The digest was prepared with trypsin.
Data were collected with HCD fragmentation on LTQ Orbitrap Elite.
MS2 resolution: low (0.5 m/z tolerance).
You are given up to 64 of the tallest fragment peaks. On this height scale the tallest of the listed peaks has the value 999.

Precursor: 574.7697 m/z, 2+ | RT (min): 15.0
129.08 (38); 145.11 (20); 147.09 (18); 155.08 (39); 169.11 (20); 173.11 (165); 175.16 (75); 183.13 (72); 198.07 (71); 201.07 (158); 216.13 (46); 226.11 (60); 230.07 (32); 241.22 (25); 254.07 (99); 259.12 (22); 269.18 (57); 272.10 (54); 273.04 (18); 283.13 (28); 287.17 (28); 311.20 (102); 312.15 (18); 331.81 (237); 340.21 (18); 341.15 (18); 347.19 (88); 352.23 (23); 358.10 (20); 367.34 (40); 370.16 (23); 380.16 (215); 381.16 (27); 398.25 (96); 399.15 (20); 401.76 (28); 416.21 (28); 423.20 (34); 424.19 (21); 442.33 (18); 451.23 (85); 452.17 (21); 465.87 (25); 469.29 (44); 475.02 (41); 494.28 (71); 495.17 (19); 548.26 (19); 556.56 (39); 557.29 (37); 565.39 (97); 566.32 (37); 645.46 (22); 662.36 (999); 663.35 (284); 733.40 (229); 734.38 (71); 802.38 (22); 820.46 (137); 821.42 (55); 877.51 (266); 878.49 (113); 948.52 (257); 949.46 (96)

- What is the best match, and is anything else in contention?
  {"EAAGSAPAFGDR": "99%"}

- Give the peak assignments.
  173.11 a2 | 175.16 y1 | 183.13 b2-H2O | 201.07 b2 | 254.07 b3-H2O | 311.20 b4-H2O | 331.81 y6^2 | 347.19 y3 | 367.34 y7^2 | 398.25 b5-H2O | 416.21 b5 | 469.29 b6-H2O | 494.28 y4 | 495.17 y4 M+1 | 548.26 y5-NH3 | 565.39 y5 | 662.36 y6 | 663.35 y6 M+1 | 733.40 y7 | 734.38 y7 M+1 | 820.46 y8 | 821.42 y8 M+1 | 877.51 y9 | 878.49 y9 M+1 | 948.52 y10 | 949.46 y10 M+1

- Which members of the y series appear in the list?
  y1, y3, y4, y5, y6, y7, y8, y9 and y10.